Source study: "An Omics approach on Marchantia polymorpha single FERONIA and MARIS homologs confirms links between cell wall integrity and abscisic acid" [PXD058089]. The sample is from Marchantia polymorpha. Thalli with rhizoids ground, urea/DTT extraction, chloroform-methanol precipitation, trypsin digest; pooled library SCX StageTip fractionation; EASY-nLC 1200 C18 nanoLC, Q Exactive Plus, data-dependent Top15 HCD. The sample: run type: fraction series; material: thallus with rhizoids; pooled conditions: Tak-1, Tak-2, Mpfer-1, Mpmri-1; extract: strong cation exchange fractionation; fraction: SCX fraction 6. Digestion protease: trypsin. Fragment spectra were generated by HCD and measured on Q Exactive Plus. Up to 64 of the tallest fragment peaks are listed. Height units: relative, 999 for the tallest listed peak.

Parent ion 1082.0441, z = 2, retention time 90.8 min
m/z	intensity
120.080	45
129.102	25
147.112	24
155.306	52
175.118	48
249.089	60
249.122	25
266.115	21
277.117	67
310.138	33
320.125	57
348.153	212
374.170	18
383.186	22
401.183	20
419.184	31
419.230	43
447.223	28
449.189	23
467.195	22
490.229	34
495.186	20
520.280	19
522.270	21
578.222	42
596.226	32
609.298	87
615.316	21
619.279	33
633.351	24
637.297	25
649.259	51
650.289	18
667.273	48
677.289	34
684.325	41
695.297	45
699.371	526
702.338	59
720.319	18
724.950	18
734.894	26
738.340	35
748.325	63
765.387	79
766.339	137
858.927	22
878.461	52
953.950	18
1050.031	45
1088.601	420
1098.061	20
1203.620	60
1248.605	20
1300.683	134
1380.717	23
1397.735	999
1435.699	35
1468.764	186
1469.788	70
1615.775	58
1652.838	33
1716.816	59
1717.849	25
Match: FEAVTM[Oxidation]APPDPILGVSEAFR
Match confidence: 99%
Modified residues: oxidation on M6; Calculated monoisotopic mass: 2162.0718 Da; Mass error: +0.9 ppm; Intensity explained: 78%; Cleavages seen: 14 of 19; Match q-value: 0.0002; Order not shown by the fragments: F1-E2, P11-I12, G14-V15, E17-F19
Identified fragments: 120.080: imm. F, 175.118: y1, 249.089: internal-TM[Oxidation], 249.122: a2, 277.117: b2, 310.138: internal-PPD, 320.125: internal-TM[Oxidation]A, 348.153: b3, 419.230: a4, 447.223: b4, 522.270: y4, 609.298: y5, 677.289: b6-H2O, 695.297: b6, 699.371: y13 2+, 702.338: b7-CH4SO, 734.894: y14 2+, 738.340: a7, 748.325: b7-H2O, 765.387: y7, 766.339: b7, 858.927: y16 2+, 878.461: y8, 1088.601: y10, 1203.620: y11, 1300.683: y12, 1380.717: y13-NH3, 1397.735: y13, 1468.764: y14, 1615.775: y15